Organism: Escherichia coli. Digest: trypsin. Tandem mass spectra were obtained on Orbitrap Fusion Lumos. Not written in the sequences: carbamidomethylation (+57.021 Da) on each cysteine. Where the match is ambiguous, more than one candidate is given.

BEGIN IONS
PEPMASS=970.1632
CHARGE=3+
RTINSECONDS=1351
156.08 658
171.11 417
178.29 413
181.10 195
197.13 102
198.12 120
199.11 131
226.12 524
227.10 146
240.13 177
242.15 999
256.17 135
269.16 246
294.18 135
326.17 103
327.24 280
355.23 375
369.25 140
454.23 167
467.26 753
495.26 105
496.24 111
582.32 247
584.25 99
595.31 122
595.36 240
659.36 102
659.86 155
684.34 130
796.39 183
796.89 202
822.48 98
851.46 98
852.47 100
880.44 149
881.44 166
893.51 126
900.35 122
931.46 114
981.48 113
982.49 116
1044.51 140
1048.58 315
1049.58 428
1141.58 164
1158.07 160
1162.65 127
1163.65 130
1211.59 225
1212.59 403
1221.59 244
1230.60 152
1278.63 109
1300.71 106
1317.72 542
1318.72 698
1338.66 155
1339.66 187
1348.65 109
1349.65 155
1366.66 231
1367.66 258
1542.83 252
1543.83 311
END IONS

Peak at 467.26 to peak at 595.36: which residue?
Subtraction gives 128.10, which matches the residue mass of lysine (K) (128.09).

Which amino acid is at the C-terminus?
H (histidine).

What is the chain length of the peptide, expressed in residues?
26 amino acid residues.

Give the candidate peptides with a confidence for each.
  VAALLCHDTFTHPQPTAPEVQKPTLH [0.99]

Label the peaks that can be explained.
156.08 y1, 171.11 b2, 181.10 internal PT-H2O, 198.12 internal PQ-CO, 199.11 internal PT, 226.12 internal PQ, 227.10 internal PE, 242.15 b3, 256.17 internal AAL, 269.16 y2, 326.17 internal PEV, 327.24 a4, 355.23 b4, 369.25 internal AALL, 454.23 internal PEVQ, 467.26 y4, 495.26 internal PQPTA, 496.24 internal PTAPE, 582.32 internal PEVQK, 595.31 internal PTAPEV, 595.36 y5, 659.36 y12++, 659.86 y12++ 13C, 796.39 b14++, 796.89 b14++ 13C, 822.48 y7, 880.44 b8, 881.44 b8 13C, 981.48 b9, 982.49 b9 13C, 1048.58 y9, 1211.59 b11-H2O, 1317.72 y12, 1318.72 y12 13C, 1338.66 a12, 1339.66 a12 13C, 1348.65 b12-H2O, 1349.65 b12-H2O 13C, 1366.66 b12, 1367.66 b12 13C, 1542.83 y14, 1543.83 y14 13C

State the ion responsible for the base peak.
The peak at m/z 242.15 comes from b3, that is, the first 3 residues (VAA), charge 1+.

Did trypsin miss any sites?
No missed sites.